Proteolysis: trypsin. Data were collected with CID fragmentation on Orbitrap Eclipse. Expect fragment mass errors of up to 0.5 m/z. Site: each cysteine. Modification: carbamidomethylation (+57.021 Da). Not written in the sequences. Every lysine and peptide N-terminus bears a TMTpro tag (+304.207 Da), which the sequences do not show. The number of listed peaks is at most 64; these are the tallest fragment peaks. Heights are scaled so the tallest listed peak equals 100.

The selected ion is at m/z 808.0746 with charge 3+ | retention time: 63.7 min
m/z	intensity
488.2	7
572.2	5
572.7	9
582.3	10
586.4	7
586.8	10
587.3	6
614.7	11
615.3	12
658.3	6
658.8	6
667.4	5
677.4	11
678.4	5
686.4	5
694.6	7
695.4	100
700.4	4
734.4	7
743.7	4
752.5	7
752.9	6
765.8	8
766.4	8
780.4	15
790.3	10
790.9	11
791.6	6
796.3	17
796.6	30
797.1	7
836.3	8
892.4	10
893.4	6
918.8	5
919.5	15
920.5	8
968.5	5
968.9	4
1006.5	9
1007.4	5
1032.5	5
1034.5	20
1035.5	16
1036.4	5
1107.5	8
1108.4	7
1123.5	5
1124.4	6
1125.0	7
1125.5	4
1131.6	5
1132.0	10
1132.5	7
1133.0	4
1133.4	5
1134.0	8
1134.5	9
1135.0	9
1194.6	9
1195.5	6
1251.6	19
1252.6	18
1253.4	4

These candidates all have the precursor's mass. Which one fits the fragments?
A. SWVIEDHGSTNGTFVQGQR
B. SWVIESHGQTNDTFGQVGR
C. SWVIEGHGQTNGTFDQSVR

Option: A; peptide: SWVIEDHGSTNGTFVQGQR. Matched b and y ions per candidate: 22 for A, 7 for B and 8 for C.

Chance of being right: 0.99
Ion assignments:
y(4) 488.2
b(8)++ 614.7
b(9)++ 658.3
b(3) 677.4
b(3) isotope 678.4
y(6) 734.4
y(14)++ 752.5
b(11)++ 765.8
b(4) 790.3
y(8) 892.4
y(8) isotope 893.4
b(5) 919.5
b(5) isotope 920.5
y(9) 1006.5
y(9) isotope 1007.4
b(6) 1034.5
b(6) isotope 1035.5
y(10) 1107.5
y(10) isotope 1108.4
y(11) 1194.6
y(11) isotope 1195.5
y(12) 1251.6
y(12) isotope 1252.6